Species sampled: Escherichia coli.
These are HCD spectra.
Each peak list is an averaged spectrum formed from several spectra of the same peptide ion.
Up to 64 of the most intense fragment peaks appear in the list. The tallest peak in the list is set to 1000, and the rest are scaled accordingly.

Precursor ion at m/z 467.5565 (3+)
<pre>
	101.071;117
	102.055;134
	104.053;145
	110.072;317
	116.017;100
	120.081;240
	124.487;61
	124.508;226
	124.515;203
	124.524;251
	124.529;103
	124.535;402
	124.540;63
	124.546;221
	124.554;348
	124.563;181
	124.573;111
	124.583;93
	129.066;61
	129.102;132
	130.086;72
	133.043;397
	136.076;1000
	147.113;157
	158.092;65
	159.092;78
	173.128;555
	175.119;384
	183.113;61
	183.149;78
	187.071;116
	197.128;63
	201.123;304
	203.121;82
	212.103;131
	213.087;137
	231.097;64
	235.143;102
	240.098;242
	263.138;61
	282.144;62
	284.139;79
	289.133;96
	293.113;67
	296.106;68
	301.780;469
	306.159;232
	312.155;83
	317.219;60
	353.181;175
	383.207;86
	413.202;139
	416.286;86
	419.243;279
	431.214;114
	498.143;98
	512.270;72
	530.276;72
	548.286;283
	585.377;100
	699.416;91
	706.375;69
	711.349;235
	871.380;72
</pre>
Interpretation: TVETVC(cam)YEIMR
Match confidence: 0.99
Lower-ranked matches: none
Mods: carbamidomethylation on C6 | Matched intensity: 44% | Backbone bonds with an ion: 8 of 10 | Source protein: Ribonuclease G (rng, P0A9J0) | Order not shown by the fragments: T1-V2, E3-T4
Peak identities:
- 102.055: immonium E
- 104.053: immonium M
- 133.043: immonium C(cam)
- 136.076: immonium Y
- 158.092: y1-NH3
- 173.128: a2
- 175.119: y1
- 183.113: b2-H2O
- 201.123: b2
- 289.133: y2-NH3
- 306.159: y2
- 312.155: b3-H2O
- 413.202: b4-H2O
- 419.243: y3
- 431.214: b4
- 512.270: b5-H2O
- 530.276: y4-H2O
- 548.286: y4
- 711.349: y5
- 871.380: y6